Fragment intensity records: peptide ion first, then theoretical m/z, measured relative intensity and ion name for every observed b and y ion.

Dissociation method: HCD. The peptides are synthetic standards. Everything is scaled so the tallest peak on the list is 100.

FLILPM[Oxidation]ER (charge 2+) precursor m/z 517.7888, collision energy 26
175.119	1	y1
261.160	84	b2
274.628	10	y4++
304.162	1	y2
331.171	3	y5++
374.244	41	b3
387.713	5	y6++
444.255	2	y7++
451.197	1	y3
487.328	5	b4
548.250	94	y4
661.334	62	y5
774.418	100	y6
887.502	4	y7

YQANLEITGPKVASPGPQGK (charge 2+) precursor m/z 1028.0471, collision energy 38
147.113	1	y1
204.134	11	y2
292.129	60	b2
332.193	4	y3
363.166	21	b3
429.246	29	y4
477.209	11	b4
486.267	21	y5
583.320	100	y6
590.293	10	b5
612.341	1	y13++
668.883	1	y14++
670.352	31	y7
719.336	6	b6
741.389	15	y8
789.946	2	y16++
832.420	1	b7
840.457	10	y9
862.454	2	b17++
882.486	3	y18++
968.552	1	y10
1065.605	13	y11
1122.627	19	y12
1215.637	1	b11
1223.674	21	y13
1314.705	2	b12
1336.758	9	y14
1465.801	6	y15

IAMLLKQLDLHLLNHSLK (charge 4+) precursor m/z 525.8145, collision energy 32
147.113	17	y1
185.128	39	b2
242.648	1	y4++
260.197	13	y2
316.169	30	b3
321.191	1	y8+++
347.229	10	y3
358.885	4	y9+++
412.753	4	y7++
429.253	10	b4
456.291	1	b8++
481.283	26	y8++
484.288	7	y4
520.307	10	y13+++
537.825	63	y9++
558.002	13	y14+++
595.338	8	y10++
595.696	20	y15+++
598.331	20	y5
614.354	4	b16+++
638.876	5	b11++
639.377	68	y16+++
651.880	16	y11++
652.048	3	b17+++
663.056	100	y17+++
695.418	2	b12++
711.415	37	y6
715.909	23	y12++
779.957	35	y13++
798.491	4	b7
808.981	2	b14++
824.499	37	y7
836.499	29	y14++
893.041	13	y15++
921.027	2	b16++
958.561	1	y16++
961.558	7	y8
1026.602	5	b9
1074.642	3	y9
1189.669	2	y10
1302.753	1	y11

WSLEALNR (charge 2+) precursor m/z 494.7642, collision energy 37
175.119	34	y1
274.119	15	b2
289.162	19	y2
358.208	1	y6++
387.203	1	b3
402.246	25	y3
473.283	92	y4
516.245	1	b4
602.326	84	y5
715.410	78	y6
802.442	100	y7

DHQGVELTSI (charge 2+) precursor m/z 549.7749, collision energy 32
110.071	2	Imm-H
132.102	37	y1
219.134	81	y2
253.093	34	b2
269.124	1	b5++
320.182	7	y3
333.646	4	b6++
381.152	26	b3
390.188	2	b7++
433.266	1	y4
438.173	20	b4
440.712	4	b8++
537.242	44	b5
666.284	100	b6
779.368	49	b7
880.416	14	b8
967.448	4	b9

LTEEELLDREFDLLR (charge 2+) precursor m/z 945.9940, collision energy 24
175.119	23	y1
288.203	3	y2
401.287	100	y3
474.767	28	y7++
516.314	3	y4
602.267	5	b5
645.364	9	y10++
663.382	7	y5
709.886	11	y11++
715.351	4	b6
745.854	3	b12++
774.407	15	y12++
792.425	3	y6
802.396	1	b13++
828.435	3	b7
838.928	1	y13++
858.938	2	b14++
889.452	2	y14++
943.462	14	b8
948.526	29	y7
1228.606	5	b10
1375.674	2	b11
1490.701	47	b12
1716.869	7	b14

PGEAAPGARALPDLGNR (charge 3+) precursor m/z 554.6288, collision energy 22
155.081	17	b2
175.119	3	y1
284.124	25	b3
336.177	7	y6++
355.161	17	b4
426.198	34	b5
459.267	27	y4
496.270	16	b11++
570.318	3	y11++
602.309	30	b13++
618.844	100	y12++
654.363	38	y13++
671.347	10	y6
687.362	18	b15++
689.881	39	y14++
754.402	31	y15++
782.913	72	y16++

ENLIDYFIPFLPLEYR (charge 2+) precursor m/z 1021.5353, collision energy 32
175.119	4	y1
244.093	26	b2
338.182	12	y2
357.177	19	b3
467.225	1	y3
470.261	3	b4
580.309	1	y4
585.288	2	b5
677.362	18	y5
748.351	2	b6
790.446	4	y6
895.420	5	b7
937.514	2	y7
1008.504	1	b8
1034.567	100	y8
1147.651	19	y9
1294.719	16	y10
1457.783	10	y11
1572.810	13	y12
1685.894	3	y13